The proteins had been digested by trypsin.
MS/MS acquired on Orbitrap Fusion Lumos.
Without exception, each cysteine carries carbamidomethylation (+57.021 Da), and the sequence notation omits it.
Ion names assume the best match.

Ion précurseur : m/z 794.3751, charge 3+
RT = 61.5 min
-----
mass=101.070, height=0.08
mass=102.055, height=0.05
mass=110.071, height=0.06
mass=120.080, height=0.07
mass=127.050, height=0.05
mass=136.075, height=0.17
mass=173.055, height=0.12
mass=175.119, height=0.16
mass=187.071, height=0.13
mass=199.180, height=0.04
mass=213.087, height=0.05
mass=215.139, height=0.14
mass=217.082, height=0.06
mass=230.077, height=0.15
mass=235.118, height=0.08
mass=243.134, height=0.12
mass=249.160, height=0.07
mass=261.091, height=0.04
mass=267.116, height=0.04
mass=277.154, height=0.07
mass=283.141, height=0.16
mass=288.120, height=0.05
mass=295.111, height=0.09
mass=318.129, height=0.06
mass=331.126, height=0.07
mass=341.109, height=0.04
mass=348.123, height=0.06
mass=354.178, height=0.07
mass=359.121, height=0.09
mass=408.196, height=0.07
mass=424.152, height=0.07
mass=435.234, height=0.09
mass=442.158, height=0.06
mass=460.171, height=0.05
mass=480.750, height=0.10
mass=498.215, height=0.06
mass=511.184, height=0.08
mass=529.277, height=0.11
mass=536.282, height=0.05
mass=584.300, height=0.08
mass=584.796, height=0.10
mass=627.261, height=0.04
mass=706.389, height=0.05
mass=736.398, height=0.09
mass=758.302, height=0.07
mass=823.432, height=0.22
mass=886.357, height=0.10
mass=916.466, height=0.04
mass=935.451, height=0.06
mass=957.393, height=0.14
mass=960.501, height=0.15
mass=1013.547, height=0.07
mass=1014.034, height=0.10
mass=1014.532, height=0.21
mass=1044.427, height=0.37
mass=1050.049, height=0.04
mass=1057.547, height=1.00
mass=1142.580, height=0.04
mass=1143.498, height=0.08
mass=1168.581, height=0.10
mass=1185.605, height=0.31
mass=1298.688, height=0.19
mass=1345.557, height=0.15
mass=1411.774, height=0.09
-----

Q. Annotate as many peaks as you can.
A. 101.070 is Q immonium, 102.055 is E immonium, 110.071 is H immonium, 136.075 is Y immonium, 173.055 is b2, 175.119 is y1, 187.071 is internal GE, 215.139 is internal LT, 217.082 is internal SE, 230.077 is b3, 235.118 is internal PH, 249.160 is internal YL-28, 261.091 is internal EM, 267.116 is internal MY-28, 277.154 is internal YL, 288.120 is internal GET, 295.111 is internal MY, 318.129 is internal ETS, 331.126 is a4, 341.109 is b4-18, 348.123 is internal SEM, 359.121 is b4, 408.196 is internal MYL, 424.152 is internal EMY, 435.234 is y3, 442.158 is b5-18, 460.171 is b5, 480.750 is y8(2+), 511.184 is internal SEMY, 529.277 is y9(2+), 536.282 is y4, 584.300 is y10-18(2+), 584.796 is y10-17(2+), 706.389 is y12(2+), 736.398 is y6, 823.432 is y7, 960.501 is y8, 1057.547 is y9, 1168.581 is y10-17, 1185.605 is y10, 1298.688 is y11, 1411.774 is y12

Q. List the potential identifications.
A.
1. N(+0.98)GGETSEMYLIQPHSSLTPYR, probability 98%

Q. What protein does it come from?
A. Fibrinogen beta chain (FGB, A0A6J2DE39), residues 240 to 260.

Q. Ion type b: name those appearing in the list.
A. b2, b3, b4 and b5.

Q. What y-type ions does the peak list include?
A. y1, y3, y4, y6, y7, y8, y9, y10, y11 and y12.